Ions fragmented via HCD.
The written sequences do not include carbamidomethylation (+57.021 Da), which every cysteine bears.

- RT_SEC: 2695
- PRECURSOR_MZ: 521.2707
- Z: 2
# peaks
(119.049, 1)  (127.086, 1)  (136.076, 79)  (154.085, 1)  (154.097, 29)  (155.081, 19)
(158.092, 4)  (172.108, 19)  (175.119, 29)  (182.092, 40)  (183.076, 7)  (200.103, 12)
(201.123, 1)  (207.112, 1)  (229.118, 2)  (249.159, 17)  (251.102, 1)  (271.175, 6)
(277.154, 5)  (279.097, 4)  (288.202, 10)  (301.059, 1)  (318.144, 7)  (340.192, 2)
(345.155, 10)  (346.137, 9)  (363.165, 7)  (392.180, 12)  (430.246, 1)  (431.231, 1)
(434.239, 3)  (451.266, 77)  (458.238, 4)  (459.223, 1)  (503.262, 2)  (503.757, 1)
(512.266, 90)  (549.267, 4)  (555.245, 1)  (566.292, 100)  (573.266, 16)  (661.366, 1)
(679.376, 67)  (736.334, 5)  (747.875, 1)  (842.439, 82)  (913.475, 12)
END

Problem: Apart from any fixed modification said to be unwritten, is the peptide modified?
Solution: No, none.

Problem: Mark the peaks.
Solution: imm(Y) 136.08, y1-NH3 158.09, a2 172.11, y1 175.12, b2-H2O 182.09, b2-NH3 183.08, b2 200.10, internal LD-CO 201.12, internal LD 229.12, internal YL-CO 249.16, internal DY-CO 251.10, y2-NH3 271.18, internal YL 277.15, internal DY 279.10, y2 288.20, y5++ 340.19, b3-H2O 345.16, b3-NH3 346.14, b3 363.17, internal YLD 392.18, y3-NH3 434.24, y3 451.27, b4-H2O 458.24, b4-NH3 459.22, prec-H2O++ 512.27, y4-NH3 549.27, internal YLDY 555.25, y4 566.29, b5-H2O 573.27, y5-H2O 661.37, y5 679.38, b6-H2O 736.33, y6 842.44, y7 913.48

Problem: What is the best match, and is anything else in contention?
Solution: QAYLDYLR (secure, 99%)

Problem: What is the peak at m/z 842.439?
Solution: mz=842.439; ion=y6; description=the last 6 residues (YLDYLR), charge 1+

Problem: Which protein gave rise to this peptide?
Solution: Spliceosome associated factor 3, U4/U6 recycling protein (SART3, Q15020), residues 422 to 429.